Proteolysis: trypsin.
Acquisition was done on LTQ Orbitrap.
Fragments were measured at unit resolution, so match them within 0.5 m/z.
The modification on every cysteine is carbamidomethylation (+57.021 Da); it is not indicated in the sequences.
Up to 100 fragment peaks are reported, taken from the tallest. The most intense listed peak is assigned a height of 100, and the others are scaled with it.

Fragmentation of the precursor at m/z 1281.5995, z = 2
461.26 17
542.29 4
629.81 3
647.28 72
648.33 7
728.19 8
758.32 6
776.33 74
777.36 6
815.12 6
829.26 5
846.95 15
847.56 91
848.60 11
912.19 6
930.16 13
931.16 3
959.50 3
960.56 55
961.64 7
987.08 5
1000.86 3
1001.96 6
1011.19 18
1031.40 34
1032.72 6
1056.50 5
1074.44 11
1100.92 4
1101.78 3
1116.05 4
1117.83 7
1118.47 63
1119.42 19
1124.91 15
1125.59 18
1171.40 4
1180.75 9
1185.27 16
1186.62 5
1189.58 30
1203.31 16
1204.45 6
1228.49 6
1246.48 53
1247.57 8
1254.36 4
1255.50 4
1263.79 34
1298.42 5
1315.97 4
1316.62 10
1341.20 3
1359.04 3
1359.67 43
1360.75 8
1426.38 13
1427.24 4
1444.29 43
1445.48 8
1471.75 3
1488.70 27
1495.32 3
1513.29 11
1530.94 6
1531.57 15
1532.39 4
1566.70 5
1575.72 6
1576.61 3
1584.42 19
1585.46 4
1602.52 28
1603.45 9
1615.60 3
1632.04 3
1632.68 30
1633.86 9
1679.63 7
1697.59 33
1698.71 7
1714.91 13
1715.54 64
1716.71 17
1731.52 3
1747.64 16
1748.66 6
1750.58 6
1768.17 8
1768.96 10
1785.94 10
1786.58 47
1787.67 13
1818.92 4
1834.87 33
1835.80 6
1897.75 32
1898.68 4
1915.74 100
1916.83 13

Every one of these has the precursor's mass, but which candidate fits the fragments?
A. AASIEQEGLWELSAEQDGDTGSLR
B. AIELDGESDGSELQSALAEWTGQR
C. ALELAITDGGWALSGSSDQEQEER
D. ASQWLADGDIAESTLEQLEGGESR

Answer: B
b and y ion matches: 2 for A, 31 for B, 4 for C and 4 for D.

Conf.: near certain, 99%
Peak identities:
1915.74,b19
847.56,y7
776.33,y6
647.28,y5
1715.54,b17
1118.47,y10
960.56,y8
1246.48,y11
1786.58,b18
1359.67,y12
1031.40,y9
1834.87,y17
1697.59,b17-H2O
1897.75,b19-H2O
1189.58,y22²⁺
1632.68,y15
1602.52,b16
1488.70,y13
1584.42,b16-H2O
1119.42,y10+i
1011.19,y19²⁺
461.26,y4
1716.71,b17+i
1747.64,y16
1185.27,b12-H2O
1203.31,b12
1124.91,y21²⁺
1531.57,b15
1787.67,b18+i
1426.38,b14-H2O
930.16,b9
1916.83,b19+i
848.60,y7+i
1074.44,b11
1316.62,b13
1633.86,y15+i
1603.45,b16+i
1360.75,y12+i
1247.57,y11+i
728.19,b7
648.33,y5+i
961.64,y8+i
1204.45,b12+i
758.32,y6-H2O
1748.66,y16+i
1575.72,y14
912.19,b9-H2O
1228.49,y11-H2O
777.36,y6+i
815.12,b8
1835.80,y17+i
1056.50,b11-H2O
1298.42,b13-H2O
829.26,y7-H2O
1427.24,b14-H2O+i
1532.39,b15+i
542.29,b5
1576.61,y14+i
931.16,b9+i
1615.60,y15-NH3
1471.75,y13-NH3